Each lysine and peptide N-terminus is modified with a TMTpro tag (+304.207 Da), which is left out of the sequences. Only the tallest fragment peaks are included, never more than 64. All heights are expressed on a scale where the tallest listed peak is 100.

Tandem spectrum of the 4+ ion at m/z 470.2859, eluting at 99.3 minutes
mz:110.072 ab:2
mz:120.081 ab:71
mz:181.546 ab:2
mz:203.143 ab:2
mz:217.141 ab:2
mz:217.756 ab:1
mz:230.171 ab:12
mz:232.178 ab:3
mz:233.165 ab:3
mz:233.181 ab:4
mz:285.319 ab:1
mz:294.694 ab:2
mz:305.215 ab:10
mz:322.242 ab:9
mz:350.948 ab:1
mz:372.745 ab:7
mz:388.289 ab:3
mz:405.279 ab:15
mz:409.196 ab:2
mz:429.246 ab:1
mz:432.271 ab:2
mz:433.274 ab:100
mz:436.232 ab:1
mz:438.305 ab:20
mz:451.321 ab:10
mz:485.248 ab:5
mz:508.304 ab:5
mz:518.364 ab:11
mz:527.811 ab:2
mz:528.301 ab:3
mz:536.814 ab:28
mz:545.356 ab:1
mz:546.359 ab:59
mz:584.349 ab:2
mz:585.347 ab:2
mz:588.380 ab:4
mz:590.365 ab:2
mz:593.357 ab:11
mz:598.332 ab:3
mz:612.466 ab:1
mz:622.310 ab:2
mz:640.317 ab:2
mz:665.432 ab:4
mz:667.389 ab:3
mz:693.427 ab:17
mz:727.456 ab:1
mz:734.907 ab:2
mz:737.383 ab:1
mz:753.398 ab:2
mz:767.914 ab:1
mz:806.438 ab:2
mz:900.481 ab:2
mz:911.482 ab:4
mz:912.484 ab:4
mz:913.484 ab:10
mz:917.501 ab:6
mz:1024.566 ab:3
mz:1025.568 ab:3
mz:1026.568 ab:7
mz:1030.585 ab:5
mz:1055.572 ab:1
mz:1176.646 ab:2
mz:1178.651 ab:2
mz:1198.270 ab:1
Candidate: QIFLGGVDRHK (secure, 99%)
PTMs: only the fixed ones | Elemental formula: C73[13C]14H142N20[15N]4O21 | Calculated mass: 1877.1132 Da | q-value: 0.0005 | Source protein: ADP/ATP translocase 1 (Slc25a4, P48962) | Taxon: Mus musculus | Measured neutral mass: 1877.114 Da | Order taken from the database: G6-D8
Ion assignments: b1 (433.274); immonium F (120.081); b2 (546.359); y7²⁺ (536.814); b3 (693.427); a1 (405.279); y8²⁺ (593.357); a2 (518.364); whole tag (305.215); y1 (451.321); y3²⁺ (372.745); y6²⁺ (508.304); y2 (588.380); a3 (665.432); y7-NH3²⁺ (528.301); immonium H (110.072); y2²⁺ (294.694); y7-H2O²⁺ (527.811); internal DRH (409.196); y8-H2O²⁺ (584.349); y3-NH3 (727.456)

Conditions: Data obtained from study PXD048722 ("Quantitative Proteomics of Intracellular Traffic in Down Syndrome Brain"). In terms of species, the sample is from Mus musculus. Experimental condition: strain: Ts65Dn x B6C3F1 offspring; material: cerebral cortex synaptic fraction; extract: Triton-insoluble synaptic fraction. Proteins were subjected to digestion with trypsin. Spectrometer: Orbitrap Fusion.